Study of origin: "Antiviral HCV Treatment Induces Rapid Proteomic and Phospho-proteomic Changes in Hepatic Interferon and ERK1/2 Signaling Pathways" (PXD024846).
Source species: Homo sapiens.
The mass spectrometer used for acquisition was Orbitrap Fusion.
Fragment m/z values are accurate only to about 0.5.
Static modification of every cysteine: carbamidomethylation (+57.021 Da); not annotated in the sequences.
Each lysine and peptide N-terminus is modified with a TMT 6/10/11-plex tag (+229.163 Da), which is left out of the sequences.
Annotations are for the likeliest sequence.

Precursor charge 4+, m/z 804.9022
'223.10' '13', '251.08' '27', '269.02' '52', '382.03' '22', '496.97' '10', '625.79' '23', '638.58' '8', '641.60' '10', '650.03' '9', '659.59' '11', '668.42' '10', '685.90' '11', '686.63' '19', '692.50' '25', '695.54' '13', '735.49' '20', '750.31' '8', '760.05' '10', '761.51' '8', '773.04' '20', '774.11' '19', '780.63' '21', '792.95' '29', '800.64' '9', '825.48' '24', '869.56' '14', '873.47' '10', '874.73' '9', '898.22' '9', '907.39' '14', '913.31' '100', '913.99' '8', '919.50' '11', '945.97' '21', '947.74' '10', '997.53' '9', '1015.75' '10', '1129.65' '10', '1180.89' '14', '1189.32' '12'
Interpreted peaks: 269.02 (y(2) +HL), 873.47 (b(12)^2), 945.97 (b(22)^3), 251.08 (y(2)-H2O), 668.42 (b(4)-H3PO4), 695.54 (b(10)-H3PO4^2), 760.05 (b(11)-H3PO4^2), 913.99 (b(13)-H2O^2), 913.31 (b(22)-H3PO4^3), 780.63 (p-H3PO4^4)
Suggested sequence: RGS[+79.9663]RPPEIREEEVQTVEDGVFDIHL (95%)
Modified residues: phosphorylation on S3
Calculated mass: 3215.5815 Da
Mass error: -0.6 ppm
Matched intensity: 39%
Cleavages seen: 3 of 24
From protein: RAS guanyl-releasing protein 2 (RASGRP2, Q7LDG7)
Species: Homo sapiens
Precursor neutral mass: 3215.580 Da
Order taken from the database: R1-E12, V13-D22, H24-L25